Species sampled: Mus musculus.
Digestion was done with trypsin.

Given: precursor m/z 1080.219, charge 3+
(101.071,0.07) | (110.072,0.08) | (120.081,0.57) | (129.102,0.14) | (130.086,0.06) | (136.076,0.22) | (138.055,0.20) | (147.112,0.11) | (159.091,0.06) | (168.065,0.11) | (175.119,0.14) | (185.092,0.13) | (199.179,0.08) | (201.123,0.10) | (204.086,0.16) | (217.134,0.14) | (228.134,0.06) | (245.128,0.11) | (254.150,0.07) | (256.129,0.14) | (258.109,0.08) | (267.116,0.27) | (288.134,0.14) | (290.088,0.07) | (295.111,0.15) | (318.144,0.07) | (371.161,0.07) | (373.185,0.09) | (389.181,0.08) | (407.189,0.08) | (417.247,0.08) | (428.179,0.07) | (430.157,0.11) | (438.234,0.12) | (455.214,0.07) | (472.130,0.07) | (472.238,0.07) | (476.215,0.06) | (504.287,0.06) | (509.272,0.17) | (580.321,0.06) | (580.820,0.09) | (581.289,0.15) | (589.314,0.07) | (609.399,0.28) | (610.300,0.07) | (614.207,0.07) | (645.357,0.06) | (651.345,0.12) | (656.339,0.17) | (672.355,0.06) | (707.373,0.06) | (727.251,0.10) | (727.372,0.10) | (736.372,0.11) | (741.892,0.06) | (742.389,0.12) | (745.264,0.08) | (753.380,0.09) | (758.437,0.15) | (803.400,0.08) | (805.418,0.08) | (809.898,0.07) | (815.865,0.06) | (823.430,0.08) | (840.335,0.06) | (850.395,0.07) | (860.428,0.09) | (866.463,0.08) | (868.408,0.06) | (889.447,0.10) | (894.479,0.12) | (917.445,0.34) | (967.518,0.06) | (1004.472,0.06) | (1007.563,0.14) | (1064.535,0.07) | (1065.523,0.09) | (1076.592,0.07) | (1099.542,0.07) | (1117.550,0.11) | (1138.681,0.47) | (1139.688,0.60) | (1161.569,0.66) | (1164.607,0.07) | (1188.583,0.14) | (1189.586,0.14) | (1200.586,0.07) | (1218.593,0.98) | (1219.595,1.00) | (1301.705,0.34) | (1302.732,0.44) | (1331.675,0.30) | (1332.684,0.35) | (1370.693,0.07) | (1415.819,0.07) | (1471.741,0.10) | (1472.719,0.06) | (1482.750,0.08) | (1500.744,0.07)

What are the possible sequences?
MYPFQIHSIALSTFASLIGPFGGFFASGFK, near certain, 99%

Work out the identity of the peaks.
mz,ion
101.071,imm(Q)
110.072,imm(H)
120.081,imm(F)
129.102,y1-H2O
130.086,y1-NH3
136.076,imm(Y)
147.112,y1
267.116,a2
295.111,b2
373.185,internal PFQ
407.189,internal STFA
438.234,y4
509.272,y5
581.289,y11²⁺
651.345,b11²⁺
656.339,y6
736.372,b13-H2O²⁺
803.400,y7
809.898,b14-H2O²⁺
860.428,y8
1004.472,b8
1099.542,b9-H2O
1117.550,b9
1161.569,y11
1188.583,b10
1189.586,b10 isotope
1200.586,y12-H2O
1218.593,y12
1219.595,y12 isotope
1331.675,y13
1332.684,y13 isotope
1370.693,b12-H2O
1471.741,b13-H2O
1472.719,b13-NH3

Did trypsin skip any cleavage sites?
No, none.